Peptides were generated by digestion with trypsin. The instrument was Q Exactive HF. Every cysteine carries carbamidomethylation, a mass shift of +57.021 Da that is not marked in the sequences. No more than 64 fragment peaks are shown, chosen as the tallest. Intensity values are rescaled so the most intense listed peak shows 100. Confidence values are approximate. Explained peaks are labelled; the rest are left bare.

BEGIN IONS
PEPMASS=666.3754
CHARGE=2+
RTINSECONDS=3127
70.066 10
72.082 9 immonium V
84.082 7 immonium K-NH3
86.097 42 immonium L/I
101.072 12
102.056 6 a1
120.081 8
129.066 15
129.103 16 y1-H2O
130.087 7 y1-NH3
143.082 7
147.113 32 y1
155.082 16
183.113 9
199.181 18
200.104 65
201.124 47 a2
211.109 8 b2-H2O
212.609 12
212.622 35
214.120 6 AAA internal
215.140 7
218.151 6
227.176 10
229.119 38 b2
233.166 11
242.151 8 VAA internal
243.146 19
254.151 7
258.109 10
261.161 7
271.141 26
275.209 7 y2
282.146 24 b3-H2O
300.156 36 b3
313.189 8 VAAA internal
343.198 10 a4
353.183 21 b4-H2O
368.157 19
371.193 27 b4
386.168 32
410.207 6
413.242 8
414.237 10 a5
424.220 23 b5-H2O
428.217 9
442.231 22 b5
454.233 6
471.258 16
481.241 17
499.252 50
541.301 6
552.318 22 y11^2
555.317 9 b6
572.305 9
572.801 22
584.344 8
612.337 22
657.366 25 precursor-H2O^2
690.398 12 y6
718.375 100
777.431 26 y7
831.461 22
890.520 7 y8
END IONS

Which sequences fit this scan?
EVAAALSGMNLKK (prob. 0.90)

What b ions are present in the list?
b2, b3, b4, b5 and b6.

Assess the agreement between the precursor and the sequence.
The theoretical m/z is 666.3712, which gives an error of +6.3 ppm.

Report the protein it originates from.
Large subunit ribosomal protein L22 (CNAG_06447, J9VZ02), residues 34 to 46.